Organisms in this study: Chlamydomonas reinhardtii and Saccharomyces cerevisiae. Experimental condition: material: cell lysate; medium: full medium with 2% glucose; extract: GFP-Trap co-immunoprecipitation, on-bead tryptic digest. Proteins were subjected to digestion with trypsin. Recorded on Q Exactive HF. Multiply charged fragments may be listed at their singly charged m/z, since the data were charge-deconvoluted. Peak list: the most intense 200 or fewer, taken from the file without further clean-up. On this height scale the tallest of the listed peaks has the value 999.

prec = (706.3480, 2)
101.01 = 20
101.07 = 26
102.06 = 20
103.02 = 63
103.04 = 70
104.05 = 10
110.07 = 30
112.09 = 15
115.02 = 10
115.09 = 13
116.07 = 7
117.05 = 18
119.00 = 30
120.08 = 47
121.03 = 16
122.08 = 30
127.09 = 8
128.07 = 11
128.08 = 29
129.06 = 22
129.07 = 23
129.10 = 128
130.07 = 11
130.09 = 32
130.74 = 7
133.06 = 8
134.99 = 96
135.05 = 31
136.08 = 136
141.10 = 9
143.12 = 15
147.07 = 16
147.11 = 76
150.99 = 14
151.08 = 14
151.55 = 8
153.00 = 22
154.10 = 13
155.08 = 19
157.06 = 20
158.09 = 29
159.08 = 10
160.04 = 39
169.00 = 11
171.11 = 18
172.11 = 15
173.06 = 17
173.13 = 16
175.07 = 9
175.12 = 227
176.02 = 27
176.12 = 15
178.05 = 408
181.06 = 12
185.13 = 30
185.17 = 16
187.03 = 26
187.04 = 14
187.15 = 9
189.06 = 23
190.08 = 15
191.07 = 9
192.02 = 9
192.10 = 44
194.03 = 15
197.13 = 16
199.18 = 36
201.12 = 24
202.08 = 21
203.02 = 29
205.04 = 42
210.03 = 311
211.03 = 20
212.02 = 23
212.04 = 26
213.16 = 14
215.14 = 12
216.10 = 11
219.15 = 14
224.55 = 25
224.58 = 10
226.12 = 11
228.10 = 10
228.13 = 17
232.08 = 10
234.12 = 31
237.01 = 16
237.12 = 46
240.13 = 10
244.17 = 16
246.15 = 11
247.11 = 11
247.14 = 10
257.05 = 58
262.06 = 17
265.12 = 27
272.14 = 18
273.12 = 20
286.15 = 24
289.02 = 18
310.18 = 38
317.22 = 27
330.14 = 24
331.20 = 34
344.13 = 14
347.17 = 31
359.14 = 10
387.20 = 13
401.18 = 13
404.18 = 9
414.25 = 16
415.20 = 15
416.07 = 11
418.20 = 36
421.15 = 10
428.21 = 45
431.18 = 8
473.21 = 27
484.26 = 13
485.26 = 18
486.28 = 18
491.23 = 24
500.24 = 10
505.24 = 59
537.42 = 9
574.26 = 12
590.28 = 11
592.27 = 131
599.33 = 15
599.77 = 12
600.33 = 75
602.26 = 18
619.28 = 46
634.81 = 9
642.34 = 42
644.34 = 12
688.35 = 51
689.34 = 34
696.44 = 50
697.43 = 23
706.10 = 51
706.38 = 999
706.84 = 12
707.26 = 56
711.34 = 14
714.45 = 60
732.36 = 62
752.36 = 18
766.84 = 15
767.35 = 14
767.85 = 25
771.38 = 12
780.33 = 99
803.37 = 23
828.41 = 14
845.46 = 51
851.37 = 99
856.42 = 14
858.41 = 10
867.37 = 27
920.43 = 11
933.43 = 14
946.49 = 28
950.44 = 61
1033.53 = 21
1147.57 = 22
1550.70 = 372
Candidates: {"YTNSTLIQC[Carbamidomethyl]PSK": 0.90}
Elemental formula: C60H98N16O21S
Precursor mass error: +0.1 ppm
Backbone bonds with an ion: 9 of 11
From protein: Transaminated amino acid decarboxylase (ARO10, Q06408)
Protein positions: 577-588
Protein's organism: Saccharomyces cerevisiae
Stretches of unproven order: Y1-T2, P10-S11
Peak identities: {"147.11": "y1", "331.20": "y3", "491.23": "y4", "619.28": "y5", "732.36": "y6", "845.46": "y7", "946.49": "y8", "1033.53": "y9", "1147.57": "y10", "265.12": "b2", "129.10": "y1-18", "130.09": "y1-17", "602.26": "y5-17", "247.11": "b2-18", "237.12": "a2", "101.07": "immonium Q", "136.08": "immonium Y"}